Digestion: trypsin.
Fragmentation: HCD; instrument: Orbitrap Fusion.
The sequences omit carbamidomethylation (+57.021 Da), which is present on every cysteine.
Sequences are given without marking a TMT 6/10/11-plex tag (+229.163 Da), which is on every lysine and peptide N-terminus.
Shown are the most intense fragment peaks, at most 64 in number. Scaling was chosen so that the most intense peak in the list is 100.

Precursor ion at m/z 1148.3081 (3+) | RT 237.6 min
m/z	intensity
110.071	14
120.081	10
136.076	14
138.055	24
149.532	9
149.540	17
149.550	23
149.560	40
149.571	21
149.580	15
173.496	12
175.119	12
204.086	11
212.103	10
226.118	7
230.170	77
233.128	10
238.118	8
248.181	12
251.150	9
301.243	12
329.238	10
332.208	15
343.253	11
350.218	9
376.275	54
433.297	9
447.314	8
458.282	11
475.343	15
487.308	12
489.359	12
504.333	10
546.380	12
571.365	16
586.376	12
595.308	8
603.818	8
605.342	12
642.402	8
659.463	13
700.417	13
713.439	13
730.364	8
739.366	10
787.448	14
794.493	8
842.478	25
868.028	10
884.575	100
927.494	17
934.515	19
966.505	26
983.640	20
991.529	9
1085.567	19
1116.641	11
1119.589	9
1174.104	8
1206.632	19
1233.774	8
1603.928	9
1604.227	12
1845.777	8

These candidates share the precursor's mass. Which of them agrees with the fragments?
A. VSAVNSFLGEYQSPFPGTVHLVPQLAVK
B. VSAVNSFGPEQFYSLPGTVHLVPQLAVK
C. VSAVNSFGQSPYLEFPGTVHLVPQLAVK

C fits best. Matched b and y ions per candidate: 16 for A, 16 for B and 19 for C.

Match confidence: secure
Labelled peaks: 376.28 y1+ | 475.34 y2+ | 546.38 y3+ | 659.46 y4+ | 884.58 y6+ | 983.64 y7+ | 1233.77 y9+ | 794.49 y13++ | 868.03 y14++ | 329.24 b1+ | 487.31 b3+ | 586.38 b4+ | 700.42 b5+ | 787.45 b6+ | 934.52 b7+ | 991.53 b8+ | 1119.59 b9+ | 1206.63 b10+ | 1174.10 b20++ | 301.24 a1+ | 226.12 internal-PQ | 251.15 internal-HL | 350.22 internal-VHL | 605.34 internal-PGTVHL | 110.07 imm H | 120.08 imm F | 136.08 imm Y | 230.17 cleaved tag